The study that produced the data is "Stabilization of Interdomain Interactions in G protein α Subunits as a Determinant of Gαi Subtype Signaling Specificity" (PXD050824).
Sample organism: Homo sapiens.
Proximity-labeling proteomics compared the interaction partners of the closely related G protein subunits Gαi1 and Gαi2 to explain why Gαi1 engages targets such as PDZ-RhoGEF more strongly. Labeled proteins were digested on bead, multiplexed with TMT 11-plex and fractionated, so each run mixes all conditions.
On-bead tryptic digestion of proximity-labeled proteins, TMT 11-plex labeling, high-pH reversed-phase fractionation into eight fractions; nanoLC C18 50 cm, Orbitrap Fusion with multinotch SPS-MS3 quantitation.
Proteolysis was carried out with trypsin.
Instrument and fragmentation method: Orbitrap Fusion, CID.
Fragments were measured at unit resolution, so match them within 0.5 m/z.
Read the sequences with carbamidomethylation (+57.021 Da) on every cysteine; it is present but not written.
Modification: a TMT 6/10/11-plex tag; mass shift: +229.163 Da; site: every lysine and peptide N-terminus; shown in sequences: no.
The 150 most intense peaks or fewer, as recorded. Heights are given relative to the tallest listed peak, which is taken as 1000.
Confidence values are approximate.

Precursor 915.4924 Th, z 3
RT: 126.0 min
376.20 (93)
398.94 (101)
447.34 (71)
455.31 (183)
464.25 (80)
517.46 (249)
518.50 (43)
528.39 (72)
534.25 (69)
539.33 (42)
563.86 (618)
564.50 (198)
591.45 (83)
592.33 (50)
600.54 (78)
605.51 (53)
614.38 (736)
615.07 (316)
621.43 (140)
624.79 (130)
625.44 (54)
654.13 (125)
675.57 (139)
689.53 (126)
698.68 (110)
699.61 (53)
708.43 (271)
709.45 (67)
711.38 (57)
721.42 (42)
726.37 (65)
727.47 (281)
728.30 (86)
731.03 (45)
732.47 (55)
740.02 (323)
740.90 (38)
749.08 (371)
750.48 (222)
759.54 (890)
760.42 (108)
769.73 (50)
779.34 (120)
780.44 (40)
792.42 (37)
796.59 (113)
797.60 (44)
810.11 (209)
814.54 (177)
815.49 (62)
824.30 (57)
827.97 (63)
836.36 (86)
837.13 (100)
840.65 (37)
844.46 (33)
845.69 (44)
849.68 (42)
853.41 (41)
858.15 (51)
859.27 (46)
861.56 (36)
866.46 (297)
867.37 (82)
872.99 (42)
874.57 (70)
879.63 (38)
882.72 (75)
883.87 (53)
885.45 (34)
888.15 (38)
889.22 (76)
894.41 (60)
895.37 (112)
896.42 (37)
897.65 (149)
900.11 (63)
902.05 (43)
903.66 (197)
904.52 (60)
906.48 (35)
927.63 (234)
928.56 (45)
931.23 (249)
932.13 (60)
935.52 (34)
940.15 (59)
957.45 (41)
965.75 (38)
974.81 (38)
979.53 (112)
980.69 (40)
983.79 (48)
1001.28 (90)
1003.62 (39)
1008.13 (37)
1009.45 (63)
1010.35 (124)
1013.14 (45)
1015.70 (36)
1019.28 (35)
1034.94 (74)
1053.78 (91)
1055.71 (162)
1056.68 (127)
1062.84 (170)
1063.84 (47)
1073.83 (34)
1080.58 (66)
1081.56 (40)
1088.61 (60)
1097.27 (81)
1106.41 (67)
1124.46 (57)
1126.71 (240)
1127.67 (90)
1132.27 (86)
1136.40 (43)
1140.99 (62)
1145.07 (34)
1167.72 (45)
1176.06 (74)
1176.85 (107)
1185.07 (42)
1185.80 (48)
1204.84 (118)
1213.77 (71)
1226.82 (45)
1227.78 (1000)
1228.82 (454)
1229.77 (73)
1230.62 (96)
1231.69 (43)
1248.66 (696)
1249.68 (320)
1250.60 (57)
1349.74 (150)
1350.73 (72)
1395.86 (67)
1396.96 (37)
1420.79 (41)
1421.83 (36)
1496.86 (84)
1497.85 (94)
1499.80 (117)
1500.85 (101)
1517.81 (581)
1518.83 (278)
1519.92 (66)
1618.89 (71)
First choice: SSLPISLQATPATPATLSASSSAGGSR - near certain
Modifications: only the fixed ones
Explained intensity: 67%
Bond coverage: 20 of 26
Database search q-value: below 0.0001
Species: Homo sapiens
Measured neutral mass: 2743.455 Da
Order not shown by the fragments: S1-L3, P14-A15, G24-R27
Fragment matches: {"376.20": "y4", "447.34": "y5", "517.46": "b3", "518.50": "b3 isotope", "534.25": "y6", "563.86": "b9++", "614.38": "b4", "621.43": "y7", "624.79": "y14++", "675.57": "y15++", "708.43": "y8", "727.47": "b5", "728.30": "b5 isotope", "740.02": "b13-H2O++", "749.08": "b13++", "750.48": "y17-H2O++", "759.54": "y17++", "779.34": "y9", "780.44": "y9 isotope", "796.59": "b6-H2O", "810.11": "y18++", "814.54": "b6", "815.49": "b6 isotope", "866.46": "y10", "867.37": "y10 isotope", "927.63": "b7", "928.56": "b7 isotope", "931.23": "b17-H2O++", "979.53": "y11", "980.69": "y11 isotope", "1010.35": "b19-H2O++", "1053.78": "b20-H2O++", "1055.71": "b8", "1056.68": "b8 isotope", "1062.84": "b20++", "1080.58": "y12", "1081.56": "y12 isotope", "1097.27": "b21-H2O++", "1126.71": "b9", "1127.67": "b9 isotope", "1204.84": "b24-H2O++", "1227.78": "b10", "1228.82": "b10 isotope", "1230.62": "y14-H2O", "1248.66": "y14", "1249.68": "y14 isotope", "1349.74": "y15", "1350.73": "y15 isotope", "1395.86": "b12", "1396.96": "b12 isotope", "1420.79": "y16", "1421.83": "y16 isotope", "1496.86": "b13", "1497.85": "b13 isotope", "1499.80": "y17-H2O", "1500.85": "y17-H2O isotope", "1517.81": "y17", "1518.83": "y17 isotope", "1618.89": "y18"}